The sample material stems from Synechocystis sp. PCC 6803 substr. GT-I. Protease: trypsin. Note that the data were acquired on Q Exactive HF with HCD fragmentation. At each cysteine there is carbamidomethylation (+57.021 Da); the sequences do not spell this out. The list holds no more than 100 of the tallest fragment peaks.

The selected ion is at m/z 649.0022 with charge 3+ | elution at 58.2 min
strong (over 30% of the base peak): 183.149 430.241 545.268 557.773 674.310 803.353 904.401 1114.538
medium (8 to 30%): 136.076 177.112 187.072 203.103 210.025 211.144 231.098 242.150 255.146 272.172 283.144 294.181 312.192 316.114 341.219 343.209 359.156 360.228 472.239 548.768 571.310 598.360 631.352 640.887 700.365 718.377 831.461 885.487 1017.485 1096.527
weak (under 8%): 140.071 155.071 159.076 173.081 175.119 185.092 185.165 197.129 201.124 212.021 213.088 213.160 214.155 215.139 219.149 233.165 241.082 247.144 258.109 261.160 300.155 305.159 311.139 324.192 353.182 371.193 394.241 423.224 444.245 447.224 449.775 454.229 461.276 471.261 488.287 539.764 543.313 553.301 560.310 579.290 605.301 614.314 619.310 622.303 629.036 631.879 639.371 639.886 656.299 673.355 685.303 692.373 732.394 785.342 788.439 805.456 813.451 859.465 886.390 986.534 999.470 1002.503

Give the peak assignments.
m/z 159.076: int SA
m/z 175.119: y1
m/z 183.149: int LP-CO
m/z 185.165: int LV-CO
m/z 197.129: int LT-H2O
m/z 203.103: a2
m/z 211.144: int LP
m/z 213.088: b2-H2O
m/z 213.160: int LV
m/z 214.155: int QL-CO
m/z 215.139: int LT
m/z 219.149: int VF-CO
m/z 231.098: b2
m/z 233.165: int FL-CO
m/z 242.150: int QL
m/z 247.144: int VF
m/z 255.146: y2-NH3
m/z 258.109: int EQ
m/z 261.160: int FL
m/z 272.172: y2
m/z 294.181: int PLT-H2O
m/z 312.192: int PLT
m/z 341.219: int QLV
m/z 343.209: y3
m/z 353.182: int EQL-H2O
m/z 359.156: b3
m/z 360.228: int LVF
m/z 371.193: int EQL
m/z 430.241: y4
m/z 444.245: a4
m/z 454.229: b4-H2O
m/z 472.239: b4
m/z 488.287: int QLVF
m/z 543.313: a5
m/z 545.268: y5
m/z 548.768: y10-H2O 2+
m/z 553.301: b5-H2O
m/z 557.773: y10 2+
m/z 571.310: b5
m/z 614.314: y11 2+
m/z 656.299: y6-H2O
m/z 674.310: y6
m/z 685.303: int PLTEED
m/z 700.365: b6-H2O
m/z 718.377: b6
m/z 785.342: y7-H2O
m/z 803.353: y7
m/z 813.451: b7-H2O
m/z 831.461: b7
m/z 886.390: y8-H2O
m/z 904.401: y8
m/z 999.470: y9-H2O
m/z 1017.485: y9
m/z 1096.527: y10-H2O
m/z 1114.538: y10

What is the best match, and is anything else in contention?
TEQLVFLPLTEEDSAPR 99%

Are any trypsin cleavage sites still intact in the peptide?
None present.

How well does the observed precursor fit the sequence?
The m/z should be 649.0020 in theory, so the error is +0.4 ppm.

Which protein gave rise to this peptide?
Slr0841 protein (slr0841, Q55426), residues 275 to 291.

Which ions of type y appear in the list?
y1, y2, y3, y4, y5, y6, y7, y8, y9, y10 and y11.